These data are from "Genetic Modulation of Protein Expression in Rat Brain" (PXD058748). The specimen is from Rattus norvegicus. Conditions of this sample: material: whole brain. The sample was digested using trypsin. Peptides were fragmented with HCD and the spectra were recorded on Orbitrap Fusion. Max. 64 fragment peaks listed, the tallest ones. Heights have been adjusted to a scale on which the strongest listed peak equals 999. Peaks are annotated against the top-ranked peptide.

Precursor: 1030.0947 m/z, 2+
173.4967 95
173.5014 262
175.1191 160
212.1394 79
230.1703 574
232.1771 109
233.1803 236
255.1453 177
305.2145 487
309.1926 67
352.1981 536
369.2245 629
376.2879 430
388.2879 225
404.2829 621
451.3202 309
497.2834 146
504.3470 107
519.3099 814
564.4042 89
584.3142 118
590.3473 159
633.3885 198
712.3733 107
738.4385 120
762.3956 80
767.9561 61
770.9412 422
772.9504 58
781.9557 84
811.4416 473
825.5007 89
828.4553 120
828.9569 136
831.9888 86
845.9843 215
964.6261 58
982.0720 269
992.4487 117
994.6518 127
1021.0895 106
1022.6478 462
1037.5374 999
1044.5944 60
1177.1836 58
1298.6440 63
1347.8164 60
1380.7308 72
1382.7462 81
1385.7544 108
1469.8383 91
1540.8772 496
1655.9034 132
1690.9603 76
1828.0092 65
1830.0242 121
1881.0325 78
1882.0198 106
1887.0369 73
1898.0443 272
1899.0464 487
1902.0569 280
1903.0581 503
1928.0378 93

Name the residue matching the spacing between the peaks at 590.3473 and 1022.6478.
For a gap of 432.3005, the match is lysine (K) with a TMTpro tag, with residue mass 432.3021.

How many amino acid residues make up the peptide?
Residue count: 13.

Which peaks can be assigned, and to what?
[(175.1191, "y1"), (369.2245, "y3"), (497.2834, "y4"), (584.3142, "y5"), (712.3733, "y6"), (811.4416, "y7"), (1037.5374, "y9"), (1469.8383, "y10"), (1540.8772, "y11"), (770.9412, "y11(2+)"), (1655.9034, "y12"), (828.4553, "y12(2+)"), (404.2829, "b1"), (519.3099, "b2"), (590.3473, "b3"), (1022.6478, "b4"), (1347.8164, "b7"), (738.4385, "b8(2+)"), (781.9557, "b9(2+)"), (1690.9603, "b10"), (845.9843, "b10(2+)"), (255.1453, "y2-NH3"), (352.1981, "y3-NH3"), (772.9504, "b9-H2O(2+)"), (376.2879, "a1"), (994.6518, "a4"), (1021.0895, "precursor-H2O(2+)"), (504.3470, "internal-AK[+304.2071]"), (305.2145, "cleaved tag"), (828.9569, "y12(2+) iso1")]

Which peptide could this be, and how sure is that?
[+304.2071]-VDAK[+304.2071]PEVQSQPPR
Probability: 99%
Runners-up: nothing close
Probable second peptide in the scan: [+304.2071]-VDQDDDQDSSSLK[+304.2071]/2 at m/z 1030.52, with y1 451.3202, y2 564.4042, b4 762.3956, y5 825.5007, b6 992.4487, y9 1298.6440